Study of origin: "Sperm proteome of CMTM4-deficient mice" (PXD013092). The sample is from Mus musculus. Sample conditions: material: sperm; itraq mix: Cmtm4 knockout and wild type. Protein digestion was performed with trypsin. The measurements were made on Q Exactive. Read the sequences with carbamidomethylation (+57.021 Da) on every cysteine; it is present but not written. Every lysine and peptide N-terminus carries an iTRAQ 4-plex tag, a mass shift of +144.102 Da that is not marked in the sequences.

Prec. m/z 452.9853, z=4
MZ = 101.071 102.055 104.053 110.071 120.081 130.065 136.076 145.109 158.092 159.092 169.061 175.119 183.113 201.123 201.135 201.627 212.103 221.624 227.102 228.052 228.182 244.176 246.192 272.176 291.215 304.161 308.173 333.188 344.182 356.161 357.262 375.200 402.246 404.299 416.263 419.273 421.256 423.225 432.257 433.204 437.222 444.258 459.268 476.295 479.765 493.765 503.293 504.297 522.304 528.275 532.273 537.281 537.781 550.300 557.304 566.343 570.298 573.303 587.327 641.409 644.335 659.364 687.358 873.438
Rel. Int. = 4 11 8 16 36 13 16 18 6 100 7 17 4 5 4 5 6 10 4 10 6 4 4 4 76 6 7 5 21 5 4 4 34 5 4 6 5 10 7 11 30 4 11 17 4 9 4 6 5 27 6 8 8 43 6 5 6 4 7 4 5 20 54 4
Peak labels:
m/z 101.07: immonium Q
m/z 102.06: immonium E
m/z 104.05: immonium M
m/z 110.07: immonium H
m/z 136.08: immonium Y
m/z 145.11: tag ion
m/z 159.09: immonium W
m/z 183.11: LS-H2O internal
m/z 201.12: LS internal
m/z 201.63: y2-NH3(2+)
m/z 291.22: y1
m/z 308.17: b1
m/z 344.18: b4(2+)
m/z 402.25: y2-NH3
m/z 419.27: y2
m/z 421.26: b2
m/z 437.22: b5(2+)
m/z 459.27: y3-NH3
m/z 476.30: y3
m/z 493.77: b6(2+)
m/z 522.30: a3
m/z 528.28: b7-H2O(2+)
m/z 537.28: b7(2+)
m/z 537.78: b7(2+) iso1
m/z 550.30: b3
m/z 587.33: y4-H2O
m/z 659.36: a4
m/z 687.36: b4
m/z 873.44: b5
Peptide: YLEHWLSMEGQK
Conf.: 0.99
Other candidates: none in contention
Theoretical neutral mass: 1807.9171 Da | Mass error: -2.7 ppm | Matched intensity: 70% | Backbone bonds with an ion: 10 of 11 | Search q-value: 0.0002 | Organism: Mus musculus | Observed mass: 1807.912 Da